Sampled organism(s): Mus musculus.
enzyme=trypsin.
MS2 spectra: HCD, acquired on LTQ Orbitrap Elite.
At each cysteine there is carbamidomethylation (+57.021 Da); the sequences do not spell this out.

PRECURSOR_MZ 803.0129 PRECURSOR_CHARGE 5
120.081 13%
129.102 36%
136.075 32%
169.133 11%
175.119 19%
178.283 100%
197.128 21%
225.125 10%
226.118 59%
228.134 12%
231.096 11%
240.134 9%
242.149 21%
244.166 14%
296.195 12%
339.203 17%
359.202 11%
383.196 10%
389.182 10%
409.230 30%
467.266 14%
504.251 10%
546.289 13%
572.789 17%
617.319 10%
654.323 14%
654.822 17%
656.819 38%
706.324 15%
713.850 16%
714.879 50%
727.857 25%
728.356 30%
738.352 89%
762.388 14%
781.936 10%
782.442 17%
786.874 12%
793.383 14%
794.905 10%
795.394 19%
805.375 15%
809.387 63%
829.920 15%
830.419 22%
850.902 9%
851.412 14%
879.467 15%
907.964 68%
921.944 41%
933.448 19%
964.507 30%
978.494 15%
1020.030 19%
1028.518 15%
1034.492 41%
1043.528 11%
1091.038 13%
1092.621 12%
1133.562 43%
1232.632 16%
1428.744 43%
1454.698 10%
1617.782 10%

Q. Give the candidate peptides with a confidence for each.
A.
1) AAPKQEHPGLDYFYPQLQLGVTEPVVVTQVCHPHR, 0.99

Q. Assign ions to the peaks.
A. y1 175.119 | y3 409.230 | y4 546.289 | y5 706.324 | y7 933.448 | y8 1034.492 | y9 1133.562 | y10 1232.632 | y12 1428.744 | y12 2+ 714.879 | y14 2+ 829.920 | y15 2+ 879.467 | y16 2+ 907.964 | y17 2+ 964.507 | b3 240.134 | b7 762.388 | b11 2+ 572.789 | b12 2+ 654.323 | b13 1454.698 | b13 2+ 727.857 | b14 1617.782 | b14 2+ 809.387 | b16 2+ 921.944 | b17 2+ 978.494 | y18-NH3 2+ 1020.030 | internal PV-CO 169.133 | internal PV 197.128 | internal PQ 226.118 | internal QV 228.134 | internal TE 231.096 | internal QL 242.149 | internal PVV 296.195 | internal PQL 339.203 | internal YPQ 389.182 | imm. F 120.081 | imm. Y 136.075 | b12 2+ M+1 654.822 | b13 2+ M+1 728.356 | y14 2+ M+1 830.419

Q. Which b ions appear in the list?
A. b3, b7, b11, b12, b13, b14, b16 and b17.

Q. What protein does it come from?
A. Tudor domain-containing protein 6 (Tdrd6, P61407), residues 229 to 263.

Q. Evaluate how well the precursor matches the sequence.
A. The m/z should be 803.0125 in theory, so the error is +0.5 ppm.

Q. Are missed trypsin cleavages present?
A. 1, after K4.